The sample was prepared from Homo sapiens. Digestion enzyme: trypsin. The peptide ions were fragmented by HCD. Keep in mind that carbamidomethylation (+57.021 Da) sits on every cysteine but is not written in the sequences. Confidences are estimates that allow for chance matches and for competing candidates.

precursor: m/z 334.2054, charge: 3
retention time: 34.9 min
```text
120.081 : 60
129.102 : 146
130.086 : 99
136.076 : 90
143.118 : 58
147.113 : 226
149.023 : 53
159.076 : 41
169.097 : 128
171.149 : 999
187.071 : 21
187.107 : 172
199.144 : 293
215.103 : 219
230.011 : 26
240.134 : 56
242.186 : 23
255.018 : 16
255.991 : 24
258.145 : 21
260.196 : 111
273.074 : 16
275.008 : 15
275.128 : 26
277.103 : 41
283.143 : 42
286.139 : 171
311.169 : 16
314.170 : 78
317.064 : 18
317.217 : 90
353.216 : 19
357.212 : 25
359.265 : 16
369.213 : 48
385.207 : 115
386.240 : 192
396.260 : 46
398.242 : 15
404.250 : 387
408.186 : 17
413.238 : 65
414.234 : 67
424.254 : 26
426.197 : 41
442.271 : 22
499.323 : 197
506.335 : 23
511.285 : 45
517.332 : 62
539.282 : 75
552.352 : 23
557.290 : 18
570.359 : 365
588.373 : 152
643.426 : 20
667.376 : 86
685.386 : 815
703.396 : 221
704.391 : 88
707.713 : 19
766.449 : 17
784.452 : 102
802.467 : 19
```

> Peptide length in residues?
It has 10 residues.

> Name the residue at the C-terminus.
Lysine (K).

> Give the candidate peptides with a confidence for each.
VVVDALSGLK (prob. 0.99)

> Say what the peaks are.
129.10 y1-H2O+
130.09 y1-NH3+
147.11 y1+
159.08 DA-CO internal
171.15 a2+
187.07 DA internal
187.11 VD-CO internal
199.14 b2+
215.10 VD internal
240.13 LSG-H2O internal
242.19 y2-H2O+
258.15 LSG internal
260.20 y2+
286.14 VDA internal
314.17 VVD internal
317.22 y3+
385.21 VVDA internal
386.24 y4-H2O+
404.25 y4+
413.24 b4+
499.32 y5-H2O+
517.33 y5+
570.36 y6-H2O+
588.37 y6+
685.39 y7-H2O+
703.40 y7+
784.45 y8-H2O+
802.47 y8+

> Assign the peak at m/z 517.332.
m/z 517.332 = y5+; the last 5 residues (LSGLK), charge 1+.

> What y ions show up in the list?
y1, y2, y3, y4, y5, y6, y7 and y8.

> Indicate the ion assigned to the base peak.
The peak at m/z 171.149 is assigned to a2+, which represents the first 2 residues (VV), charge 1+, minus CO.